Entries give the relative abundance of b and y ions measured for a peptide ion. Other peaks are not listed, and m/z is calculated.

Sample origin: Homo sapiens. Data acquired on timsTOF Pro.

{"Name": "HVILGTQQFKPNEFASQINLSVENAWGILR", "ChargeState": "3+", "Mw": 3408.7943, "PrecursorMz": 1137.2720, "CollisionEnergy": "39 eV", "mz": [1057.58, 237.13, 820.43, 1133.60, 959.51, 458.31, 401.29, 520.32, 644.39, 850.46, 1144.61, 1020.04, 715.42, 350.22, 463.30, 686.37, 749.43, 877.49, 899.47, 958.51, 1024.56, 1291.17, 829.47, 855.95, 963.50, 1129.58, 1077.06, 1177.12, 1257.69], "intensity": [100, 78, 62, 58, 52, 51, 48, 47, 47, 43, 43, 42, 40, 34, 32, 29, 29, 24, 23, 22, 14, 13, 12, 12, 12, 12, 11, 11, 11], "label": ["y9", "b2", "b14++", "b20++", "y17++", "y4", "y3", "b5", "y5", "y15++", "y10", "b18++", "y6", "b3", "b4", "y12++", "b7", "b8", "b16++", "y8", "b9", "b23++", "y7", "b15++", "b17++", "y20++", "b19++", "b21++", "y11"]}

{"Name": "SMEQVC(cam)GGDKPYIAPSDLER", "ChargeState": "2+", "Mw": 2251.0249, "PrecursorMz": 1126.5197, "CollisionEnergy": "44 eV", "mz": [1160.59, 716.36, 417.25, 964.35, 787.39, 575.25], "intensity": [100, 93, 81, 81, 39, 37], "label": ["y10", "y6", "y3", "b9", "y7", "b5"]}

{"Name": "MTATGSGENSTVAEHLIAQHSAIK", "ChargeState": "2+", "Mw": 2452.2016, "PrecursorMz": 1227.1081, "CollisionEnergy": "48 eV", "mz": [418.27, 754.42, 683.38, 1117.65, 980.59, 555.32, 1317.73, 1336.57, 1207.53, 735.30], "intensity": [100, 97, 87, 81, 73, 67, 37, 18, 16, 15], "label": ["y4", "y7", "y6", "y10", "y9", "y5", "y12", "b14", "b13", "b8"]}

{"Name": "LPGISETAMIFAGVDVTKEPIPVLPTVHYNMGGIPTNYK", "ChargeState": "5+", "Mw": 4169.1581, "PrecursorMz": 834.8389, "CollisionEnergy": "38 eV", "mz": [747.36, 1106.09, 980.51, 900.45, 622.32, 846.41, 952.49, 1013.53, 698.37, 311.66, 1057.56, 1001.02, 980.49, 1288.66, 525.27, 597.32, 1029.03, 902.96, 769.41, 468.28, 849.45, 424.22, 1094.53, 1085.58], "intensity": [100, 89, 78, 72, 69, 66, 56, 55, 54, 53, 53, 51, 50, 48, 46, 46, 45, 30, 29, 28, 27, 11, 11, 10], "label": ["y13++", "y20++", "b19++", "b9", "y5", "y15++", "y17++", "b10", "b7", "y5++", "y19++", "y18++", "y9", "b13", "y4", "b6", "b20++", "y16++", "b8", "b5", "y8", "y3", "y10", "b21++"]}